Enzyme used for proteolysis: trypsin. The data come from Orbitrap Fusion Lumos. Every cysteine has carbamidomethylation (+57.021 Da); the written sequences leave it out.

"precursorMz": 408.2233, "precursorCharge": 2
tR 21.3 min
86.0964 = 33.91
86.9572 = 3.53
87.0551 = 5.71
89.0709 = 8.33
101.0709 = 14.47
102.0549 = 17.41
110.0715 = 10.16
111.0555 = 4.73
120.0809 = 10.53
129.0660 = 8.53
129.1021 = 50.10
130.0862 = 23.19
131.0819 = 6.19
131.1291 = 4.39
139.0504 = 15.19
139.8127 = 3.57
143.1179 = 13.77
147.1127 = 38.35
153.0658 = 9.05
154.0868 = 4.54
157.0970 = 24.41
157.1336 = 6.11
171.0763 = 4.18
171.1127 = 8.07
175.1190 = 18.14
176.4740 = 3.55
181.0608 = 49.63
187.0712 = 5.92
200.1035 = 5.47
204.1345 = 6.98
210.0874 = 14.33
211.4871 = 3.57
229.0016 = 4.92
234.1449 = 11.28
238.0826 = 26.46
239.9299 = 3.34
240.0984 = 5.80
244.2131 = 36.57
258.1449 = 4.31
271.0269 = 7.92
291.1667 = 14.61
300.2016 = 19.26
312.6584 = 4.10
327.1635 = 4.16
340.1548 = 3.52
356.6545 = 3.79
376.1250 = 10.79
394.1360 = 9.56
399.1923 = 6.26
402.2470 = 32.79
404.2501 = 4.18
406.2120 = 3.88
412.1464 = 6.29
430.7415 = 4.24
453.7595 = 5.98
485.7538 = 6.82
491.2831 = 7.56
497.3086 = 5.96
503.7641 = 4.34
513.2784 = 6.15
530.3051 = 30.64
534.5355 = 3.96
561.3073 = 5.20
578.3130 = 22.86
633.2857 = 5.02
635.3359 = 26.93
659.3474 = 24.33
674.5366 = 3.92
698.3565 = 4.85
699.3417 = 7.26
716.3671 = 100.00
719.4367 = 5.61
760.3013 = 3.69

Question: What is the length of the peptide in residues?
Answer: Number of residues: 8.

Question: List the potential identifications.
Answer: VGEQGGIR (confident, 99%)

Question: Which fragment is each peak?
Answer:
* 175.1190 = y1
* 402.2470 = y4
* 530.3051 = y5
* 659.3474 = y6
* 716.3671 = y7
* 157.0970 = b2
* 513.2784 = y5-NH3
* 698.3565 = y7-H2O
* 699.3417 = y7-NH3
* 129.1021 = a2
* 258.1449 = a3
* 86.0964 = immonium L/I
* 101.0709 = immonium Q
* 102.0549 = immonium E

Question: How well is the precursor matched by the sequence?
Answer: A theoretical m/z of 408.2221 puts the error at +2.9 ppm.

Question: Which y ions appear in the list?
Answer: y1, y4, y5, y6 and y7.

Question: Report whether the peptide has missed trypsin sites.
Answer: None present.

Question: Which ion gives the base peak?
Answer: m/z 716.3671 is y7: the last 7 residues (GEQGGIR), charge 1+.